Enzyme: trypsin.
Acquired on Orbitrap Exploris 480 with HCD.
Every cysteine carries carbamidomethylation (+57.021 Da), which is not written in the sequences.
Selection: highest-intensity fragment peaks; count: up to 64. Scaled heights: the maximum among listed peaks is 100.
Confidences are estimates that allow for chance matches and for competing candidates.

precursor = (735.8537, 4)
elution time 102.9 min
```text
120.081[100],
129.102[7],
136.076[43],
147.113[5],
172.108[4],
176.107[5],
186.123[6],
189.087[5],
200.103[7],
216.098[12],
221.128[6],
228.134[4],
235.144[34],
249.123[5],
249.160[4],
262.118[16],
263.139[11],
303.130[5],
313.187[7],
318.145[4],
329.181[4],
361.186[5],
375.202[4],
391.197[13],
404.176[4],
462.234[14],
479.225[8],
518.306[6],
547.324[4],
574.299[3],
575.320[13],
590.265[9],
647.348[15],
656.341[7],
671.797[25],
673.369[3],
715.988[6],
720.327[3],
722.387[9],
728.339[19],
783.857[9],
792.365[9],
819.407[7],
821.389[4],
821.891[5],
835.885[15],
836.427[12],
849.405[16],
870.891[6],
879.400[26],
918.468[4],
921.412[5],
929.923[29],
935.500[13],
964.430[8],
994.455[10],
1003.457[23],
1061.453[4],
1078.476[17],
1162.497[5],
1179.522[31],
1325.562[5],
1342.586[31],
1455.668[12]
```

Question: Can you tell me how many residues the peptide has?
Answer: 25 residues long.

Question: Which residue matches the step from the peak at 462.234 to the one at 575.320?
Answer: For a gap of 113.086, the match is leucine or isoleucine (L/I), with residue mass 113.084.

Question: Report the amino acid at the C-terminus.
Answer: The residue is lysine (K).

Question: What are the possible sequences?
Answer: YVQALFNVFTSSQLYTNDSDERNTK, probability 99%

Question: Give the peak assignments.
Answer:
- 147.113: y1
- 518.306: y4
- 647.348: y5
- 849.405: y7
- 964.430: y8
- 1078.476: y9
- 1179.522: y10
- 590.265: y10²⁺
- 1342.586: y11
- 671.797: y11²⁺
- 1455.668: y12
- 728.339: y12²⁺
- 792.365: y13²⁺
- 835.885: y14²⁺
- 879.400: y15²⁺
- 929.923: y16²⁺
- 1003.457: y17²⁺
- 263.139: b2
- 391.197: b3
- 462.234: b4
- 575.320: b5
- 722.387: b6
- 836.427: b7
- 935.500: b8
- 129.102: y1-H2O
- 1061.453: y9-NH3
- 1162.497: y10-NH3
- 1325.562: y11-NH3
- 783.857: y13-NH3²⁺
- 870.891: y15-NH3²⁺
- 921.412: y16-NH3²⁺
- 994.455: y17-H2O²⁺
- 819.407: b7-NH3
- 918.468: b8-NH3
- 235.144: a2
- 547.324: a5
- 172.108: internal QA-CO
- 189.087: internal TS
- 200.103: internal QA
- 216.098: internal SQ
- 221.128: internal FT-CO
- 228.134: internal VQ
- 249.123: internal FT
- 262.118: internal FN
- 303.130: internal SSQ
- 313.187: internal QAL
- 329.181: internal SQL
- 361.186: internal FNV
- 375.202: internal LFN
- 404.176: internal TSSQ
- 120.081: imm F
- 136.076: imm Y

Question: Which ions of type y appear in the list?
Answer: y1, y4, y5, y7, y8, y9, y10, y11, y12, y13, y14, y15, y16 and y17.

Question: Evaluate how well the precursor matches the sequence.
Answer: Taking 735.8557 as the calculated m/z, the error equals -2.7 ppm.

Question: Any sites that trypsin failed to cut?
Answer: Missed cleavages: 1; C-terminal to R22.